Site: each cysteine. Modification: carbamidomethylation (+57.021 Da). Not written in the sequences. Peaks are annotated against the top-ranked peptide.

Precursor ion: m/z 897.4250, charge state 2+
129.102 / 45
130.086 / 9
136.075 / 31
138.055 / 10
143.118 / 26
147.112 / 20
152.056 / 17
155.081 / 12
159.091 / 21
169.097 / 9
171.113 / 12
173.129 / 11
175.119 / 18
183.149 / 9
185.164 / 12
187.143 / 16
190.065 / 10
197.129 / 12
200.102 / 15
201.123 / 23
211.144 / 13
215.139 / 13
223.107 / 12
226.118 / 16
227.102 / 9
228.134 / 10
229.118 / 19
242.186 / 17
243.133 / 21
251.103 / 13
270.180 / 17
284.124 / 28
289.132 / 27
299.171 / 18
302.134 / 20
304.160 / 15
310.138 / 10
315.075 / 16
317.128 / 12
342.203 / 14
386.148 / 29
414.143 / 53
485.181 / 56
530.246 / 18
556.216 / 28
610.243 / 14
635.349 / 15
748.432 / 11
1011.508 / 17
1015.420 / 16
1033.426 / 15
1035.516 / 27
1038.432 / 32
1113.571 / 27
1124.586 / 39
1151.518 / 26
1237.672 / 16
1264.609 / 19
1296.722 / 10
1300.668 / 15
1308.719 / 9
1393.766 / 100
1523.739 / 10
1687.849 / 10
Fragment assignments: y1-H2O (129.102), y1-NH3 (130.086), y1 (147.112), b3-H2O (284.124), b3 (302.134), b5 (530.246), y8 (1038.432), y9 (1151.518), y10 (1264.609)
Top hit: DSVVEILFEQDNEEK (fairly confident, 90%)
PTMs: none; Elemental formula: C77H120N18O31; Precursor mass error: -0.7 ppm; Backbone bonds with an ion: 5 of 14; Protein: Actin-related protein 10 (Actr10, Q9QZB7); Location: 264-278; Measured neutral mass: 1792.835 Da

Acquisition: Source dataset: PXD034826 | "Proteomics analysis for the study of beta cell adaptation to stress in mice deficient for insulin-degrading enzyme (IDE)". The material is from Mus musculus. Sample conditions: strain: NOD; material: pancreatic islets. The digest was prepared with trypsin. Run on timsTOF. Multiply charged fragments may be listed at their singly charged m/z, since the data were charge-deconvoluted.